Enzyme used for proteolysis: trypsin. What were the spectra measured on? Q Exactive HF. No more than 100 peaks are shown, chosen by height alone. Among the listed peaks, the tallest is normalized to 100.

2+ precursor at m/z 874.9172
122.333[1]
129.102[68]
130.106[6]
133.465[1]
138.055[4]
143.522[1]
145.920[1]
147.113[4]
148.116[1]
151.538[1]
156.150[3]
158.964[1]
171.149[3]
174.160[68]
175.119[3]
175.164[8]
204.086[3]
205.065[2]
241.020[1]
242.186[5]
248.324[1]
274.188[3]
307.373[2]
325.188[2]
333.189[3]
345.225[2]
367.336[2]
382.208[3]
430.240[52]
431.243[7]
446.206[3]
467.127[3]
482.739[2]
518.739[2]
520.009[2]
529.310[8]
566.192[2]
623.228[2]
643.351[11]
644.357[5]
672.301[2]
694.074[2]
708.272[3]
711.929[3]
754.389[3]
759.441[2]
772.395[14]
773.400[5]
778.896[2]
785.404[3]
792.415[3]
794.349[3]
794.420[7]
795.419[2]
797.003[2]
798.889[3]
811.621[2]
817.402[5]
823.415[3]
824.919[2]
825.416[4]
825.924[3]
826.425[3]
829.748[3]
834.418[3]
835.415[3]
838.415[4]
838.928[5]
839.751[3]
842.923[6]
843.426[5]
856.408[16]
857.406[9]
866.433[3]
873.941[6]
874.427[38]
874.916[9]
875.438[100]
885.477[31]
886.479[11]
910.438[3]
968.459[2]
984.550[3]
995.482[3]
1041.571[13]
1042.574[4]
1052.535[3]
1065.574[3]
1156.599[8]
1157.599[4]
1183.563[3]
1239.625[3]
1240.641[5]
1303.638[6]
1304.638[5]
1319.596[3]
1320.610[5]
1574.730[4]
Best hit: AGLGM[+15.9949]M[+15.9949]DGVLENVPSAR
Reliability: 99%
Calculated mass: 1747.8233 Da | Error: -2.0 ppm | Share of listed intensity explained: 33% | Bond coverage: 11 of 16 | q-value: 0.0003 | Neutral mass: 1747.820 Da | Residues the ladder does not order: A1-M5, S15-A16
Peaks accounted for: 175.119 (y1), 333.189 (y3), 430.240 (y4), 529.310 (y5), 643.351 (y6), 772.395 (y7), 885.477 (y8), 984.550 (y9), 1041.571 (y10), 1156.599 (y11), 1303.638 (y12), 446.206 (b5), 708.272 (b7), 1319.596 (b13), 1574.730 (b16), 754.389 (y7-H2O), 382.208 (b5-CH4SO), 842.923 (parent-CH4SO²⁺), 874.916 (parent²⁺), 467.127 (int(GM[+15.9949]M[+15.9949]D)), 431.243 (y4 isotope), 644.357 (y6 isotope), 773.400 (y7 isotope), 843.426 (parent-CH4SO²⁺ isotope), 886.479 (y8 isotope), 1042.574 (y10 isotope), 1157.599 (y11 isotope), 1304.638 (y12 isotope), 1320.610 (b13 isotope)